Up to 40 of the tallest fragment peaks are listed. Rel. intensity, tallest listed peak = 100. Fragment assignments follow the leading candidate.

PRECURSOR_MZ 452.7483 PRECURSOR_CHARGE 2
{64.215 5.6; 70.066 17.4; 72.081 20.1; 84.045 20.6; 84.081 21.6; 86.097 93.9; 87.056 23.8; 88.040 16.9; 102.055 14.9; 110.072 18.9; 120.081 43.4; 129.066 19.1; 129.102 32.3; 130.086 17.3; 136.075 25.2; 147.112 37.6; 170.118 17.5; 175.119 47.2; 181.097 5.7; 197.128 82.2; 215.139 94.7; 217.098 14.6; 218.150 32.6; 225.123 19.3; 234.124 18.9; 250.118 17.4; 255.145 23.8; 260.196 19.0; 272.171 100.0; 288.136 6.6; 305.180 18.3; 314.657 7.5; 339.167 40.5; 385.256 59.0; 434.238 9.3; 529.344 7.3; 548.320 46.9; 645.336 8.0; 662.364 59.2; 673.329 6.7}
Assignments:
* 70.066 = immonium P
* 84.045 = immonium E-H2O
* 86.097 = immonium L/I
* 87.056 = immonium N
* 102.055 = a1
* 136.075 = immonium Y
* 175.119 = y1
* 215.139 = a2
* 225.123 = b2-H2O
* 255.145 = y2-NH3
* 272.171 = y2
* 339.167 = b3-H2O
* 385.256 = y3
* 548.320 = y4
* 645.336 = y5-NH3
* 662.364 = y5
Best candidate: EINYLPR (99%)
Modifications: none | Backbone bonds with an ion: 5 of 6 | Protein's organism: Drosophila melanogaster | Observed mass: 903.482 Da | Stretches of unproven order: E1-I2

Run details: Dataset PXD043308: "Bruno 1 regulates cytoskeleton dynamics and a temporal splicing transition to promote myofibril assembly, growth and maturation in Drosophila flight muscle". Sample from Drosophila melanogaster. Conditions of this sample: material: flight muscle. Proteins were digested with trypsin. Setup: Q Exactive HF, HCD.